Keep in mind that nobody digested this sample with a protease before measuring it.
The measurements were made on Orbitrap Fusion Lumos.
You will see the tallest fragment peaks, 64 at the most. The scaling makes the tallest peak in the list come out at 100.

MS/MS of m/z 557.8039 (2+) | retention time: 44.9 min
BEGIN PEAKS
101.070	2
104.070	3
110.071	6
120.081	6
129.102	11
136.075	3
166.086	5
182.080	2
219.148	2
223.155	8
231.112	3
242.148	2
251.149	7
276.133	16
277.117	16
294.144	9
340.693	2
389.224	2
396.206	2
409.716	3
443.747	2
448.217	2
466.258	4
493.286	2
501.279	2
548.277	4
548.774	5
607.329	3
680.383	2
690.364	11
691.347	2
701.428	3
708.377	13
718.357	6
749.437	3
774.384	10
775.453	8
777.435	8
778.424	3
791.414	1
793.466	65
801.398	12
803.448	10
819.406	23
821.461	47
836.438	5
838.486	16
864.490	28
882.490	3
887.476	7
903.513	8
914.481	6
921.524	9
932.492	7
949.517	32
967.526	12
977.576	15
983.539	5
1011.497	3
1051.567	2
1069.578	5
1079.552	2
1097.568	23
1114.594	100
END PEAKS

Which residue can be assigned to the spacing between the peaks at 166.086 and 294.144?
With a residue mass of 128.059, glutamine (Q) matches the gap of 128.058.

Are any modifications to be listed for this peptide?
Yes, it bears cyclisation to pyroglutamate on the N-terminus.

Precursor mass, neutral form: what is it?
1113.593 Da, calculated as (m/z − 1.00728) × 2.

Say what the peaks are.
immonium Q 101.070, immonium F 120.081, y1 166.086, y2-H2O 276.133, y2-NH3 277.117, y2 294.144, b8-H2O^2+ 466.258, b4 493.286, b5 607.329, a6 680.383, b6-H2O 690.364, b6-NH3 691.347, b6 708.377, y6 778.424, a7 793.466, b7-H2O 803.448, b7 821.461, a8 921.524, b8-NH3 932.492, b8 949.517, parent 1114.594

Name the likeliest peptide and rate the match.
[Gln->pyro-Glu]-QPKRNTIQF
Estimated confidence: very high, 99%